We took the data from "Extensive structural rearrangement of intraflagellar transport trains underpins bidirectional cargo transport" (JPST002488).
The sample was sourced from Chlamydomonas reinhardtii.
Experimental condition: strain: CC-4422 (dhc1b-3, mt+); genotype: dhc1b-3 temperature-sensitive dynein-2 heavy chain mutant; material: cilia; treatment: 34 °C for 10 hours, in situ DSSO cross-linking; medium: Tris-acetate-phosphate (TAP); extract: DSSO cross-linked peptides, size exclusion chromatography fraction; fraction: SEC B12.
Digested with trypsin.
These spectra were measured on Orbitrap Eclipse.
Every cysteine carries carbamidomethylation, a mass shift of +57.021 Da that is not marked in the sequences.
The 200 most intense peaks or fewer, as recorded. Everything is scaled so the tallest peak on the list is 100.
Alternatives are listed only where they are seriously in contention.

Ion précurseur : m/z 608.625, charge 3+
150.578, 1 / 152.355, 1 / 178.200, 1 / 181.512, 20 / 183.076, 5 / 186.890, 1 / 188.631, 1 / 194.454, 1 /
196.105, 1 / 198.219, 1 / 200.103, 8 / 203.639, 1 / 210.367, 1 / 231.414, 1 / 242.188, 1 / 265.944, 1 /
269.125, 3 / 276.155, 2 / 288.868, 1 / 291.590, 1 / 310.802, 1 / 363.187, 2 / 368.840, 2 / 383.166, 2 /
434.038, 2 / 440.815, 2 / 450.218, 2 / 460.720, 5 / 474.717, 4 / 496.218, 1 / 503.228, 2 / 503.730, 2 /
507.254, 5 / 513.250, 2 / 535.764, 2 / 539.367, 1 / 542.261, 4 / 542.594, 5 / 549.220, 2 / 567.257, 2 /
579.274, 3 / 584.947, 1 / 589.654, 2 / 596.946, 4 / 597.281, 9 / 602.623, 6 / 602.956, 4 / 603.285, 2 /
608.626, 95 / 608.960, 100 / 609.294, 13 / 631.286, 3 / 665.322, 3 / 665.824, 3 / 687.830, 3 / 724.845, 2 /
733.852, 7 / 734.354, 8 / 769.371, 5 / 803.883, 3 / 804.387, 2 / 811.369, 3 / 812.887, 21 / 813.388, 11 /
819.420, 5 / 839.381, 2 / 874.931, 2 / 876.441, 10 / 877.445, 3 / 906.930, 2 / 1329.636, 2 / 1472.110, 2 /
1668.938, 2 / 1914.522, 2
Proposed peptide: AQSAHSTAGHGGAQLSSEK
Confidence: almost certain
Formula: C73H118N26O29
Calculated monoisotopic mass: 1822.8558 Da
Matched intensity: 82%
Bonds covered: 15 of 18
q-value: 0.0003
Fragment assignments:
276.155 → y2
363.187 → y3
450.218 → y4
819.420 → y8
876.441 → y9
507.254 → y10 2+
535.764 → y11 2+
1329.636 → y14
665.322 → y14 2+
733.852 → y15 2+
769.371 → y16 2+
513.250 → y16 3+
812.887 → y17 2+
542.261 → y17 3+
584.947 → y18 3+
200.103 → b2
811.369 → b9
474.717 → b10 2+
503.228 → b11 2+
567.257 → b13 2+
631.286 → b14 2+
687.830 → b15 2+
839.381 → b18 2+
724.845 → y15-H2O 2+
803.883 → y17-H2O 2+
183.076 → b2-NH3
269.125 → b3-H2O
602.623 → precursor-H2O 3+
608.626 → precursor 3+
383.166 → SAHS internal
503.730 → b11 2+ isotope
542.594 → y17 3+ isotope
602.956 → precursor-H2O 3+ isotope
603.285 → precursor-H2O 3+ 2nd isotope
608.960 → precursor 3+ isotope
609.294 → precursor 3+ 2nd isotope
665.824 → y14 2+ isotope
734.354 → y15 2+ isotope
804.387 → y17-H2O 2+ isotope
813.388 → y17 2+ isotope
877.445 → y9 isotope